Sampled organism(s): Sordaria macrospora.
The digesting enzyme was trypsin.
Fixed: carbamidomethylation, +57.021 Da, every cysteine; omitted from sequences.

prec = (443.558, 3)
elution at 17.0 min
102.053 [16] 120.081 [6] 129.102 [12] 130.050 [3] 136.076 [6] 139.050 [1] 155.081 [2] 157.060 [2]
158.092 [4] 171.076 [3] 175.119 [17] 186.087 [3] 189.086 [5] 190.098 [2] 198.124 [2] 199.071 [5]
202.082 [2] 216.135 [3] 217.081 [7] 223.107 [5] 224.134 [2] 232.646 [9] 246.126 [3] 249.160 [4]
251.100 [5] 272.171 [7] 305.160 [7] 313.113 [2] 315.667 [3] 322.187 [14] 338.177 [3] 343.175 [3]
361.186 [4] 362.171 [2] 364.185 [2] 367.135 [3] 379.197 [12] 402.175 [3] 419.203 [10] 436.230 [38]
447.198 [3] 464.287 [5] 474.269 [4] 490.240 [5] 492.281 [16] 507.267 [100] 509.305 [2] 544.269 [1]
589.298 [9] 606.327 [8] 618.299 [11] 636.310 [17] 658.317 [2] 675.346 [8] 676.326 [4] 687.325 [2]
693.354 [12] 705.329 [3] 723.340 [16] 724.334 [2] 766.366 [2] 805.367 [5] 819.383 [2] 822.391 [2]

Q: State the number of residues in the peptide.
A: Number of residues: 11.

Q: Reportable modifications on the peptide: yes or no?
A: No, there is none to report.

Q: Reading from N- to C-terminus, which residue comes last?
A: Arginine, i.e. R.

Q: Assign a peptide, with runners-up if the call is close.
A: KSYINSEANFR
Match confidence: very high

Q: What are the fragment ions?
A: immonium F 120.081 | immonium Y 136.076 | y_1-17 158.092 | y_1 175.119 | int(AN) 186.087 | int(SE-28) 189.086 | b_2-18 198.124 | int(SE-18) 199.071 | int(NS) 202.082 | b_2 216.135 | int(SE) 217.081 | int(SY-28) 223.107 | int(SY) 251.100 | y_2-17 305.160 | y_2 322.187 | b_6-18^2 338.177 | b_3-18 361.186 | y_6^2 362.171 | int(SYI) 364.185 | b_3 379.197 | y_3 436.230 | a_4 464.287 | b_4-18 474.269 | y_4-17 490.240 | b_4 492.281 | y_4 507.267 | b_5-17 589.298 | b_5 606.327 | y_5-18 618.299 | y_5 636.310 | b_6-18 675.346 | b_6-17 676.326 | b_6 693.354 | y_6-18 705.329 | y_6 723.340 | b_7-17 805.367 | b_7 822.391

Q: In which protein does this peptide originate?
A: Transaldolase (SMACR_05032, A0A8S9A325), residues 277 to 287.

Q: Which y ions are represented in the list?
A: y1, y2, y3, y4, y5 and y6.